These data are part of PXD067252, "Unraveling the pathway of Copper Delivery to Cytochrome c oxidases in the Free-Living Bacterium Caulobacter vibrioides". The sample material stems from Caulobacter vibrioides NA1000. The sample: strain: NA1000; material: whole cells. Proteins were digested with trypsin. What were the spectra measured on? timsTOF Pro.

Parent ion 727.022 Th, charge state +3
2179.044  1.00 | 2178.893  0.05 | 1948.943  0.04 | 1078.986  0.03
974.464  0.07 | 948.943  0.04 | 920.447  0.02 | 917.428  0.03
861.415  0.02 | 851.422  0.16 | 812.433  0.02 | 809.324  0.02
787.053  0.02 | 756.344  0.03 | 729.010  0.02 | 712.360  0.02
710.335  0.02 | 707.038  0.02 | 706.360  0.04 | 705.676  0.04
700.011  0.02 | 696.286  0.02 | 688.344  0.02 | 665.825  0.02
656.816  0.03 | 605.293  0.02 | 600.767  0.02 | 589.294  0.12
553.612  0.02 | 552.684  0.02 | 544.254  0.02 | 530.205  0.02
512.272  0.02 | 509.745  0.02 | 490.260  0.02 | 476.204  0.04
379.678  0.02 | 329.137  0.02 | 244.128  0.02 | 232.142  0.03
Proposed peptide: M[+15.9949]RHSEVTLDDKYVLEDGR
Conf.: 90%
Modified residues: oxidation on M1; Calculated mass: 2178.0375 Da; Backbone bonds with an ion: 8 of 17; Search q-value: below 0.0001; Source protein: 2-oxoacid ferredoxin oxidoreductase Vor (vor, A0A0H3CCR2); Location: 1-18; Measured neutral mass: 2178.044 Da
Fragment assignments:
2179.044  1.00 (p) | 2178.893  0.05 (?) | 1948.943  0.04 (?) | 1078.986  0.03 (?)
974.464  0.07 (b16++) | 948.943  0.04 (?) | 920.447  0.02 (?) | 917.428  0.03 (?)
861.415  0.02 (y15-NH3++) | 851.422  0.16 (y7) | 812.433  0.02 (?) | 809.324  0.02 (?)
787.053  0.02 (?) | 756.344  0.03 (b6) | 729.010  0.02 (?) | 712.360  0.02 (y12++)
710.335  0.02 (?) | 707.038  0.02 (?) | 706.360  0.04 (?) | 705.676  0.04 (?)
700.011  0.02 (?) | 696.286  0.02 (?) | 688.344  0.02 (?) | 665.825  0.02 (?)
656.816  0.03 (?) | 605.293  0.02 (y10++) | 600.767  0.02 (b10++) | 589.294  0.12 (y5)
553.612  0.02 (?) | 552.684  0.02 (?) | 544.254  0.02 (?) | 530.205  0.02 (?)
512.272  0.02 (?) | 509.745  0.02 (?) | 490.260  0.02 (y8++) | 476.204  0.04 (y4)
379.678  0.02 (?) | 329.137  0.02 (b5++) | 244.128  0.02 (?) | 232.142  0.03 (y2)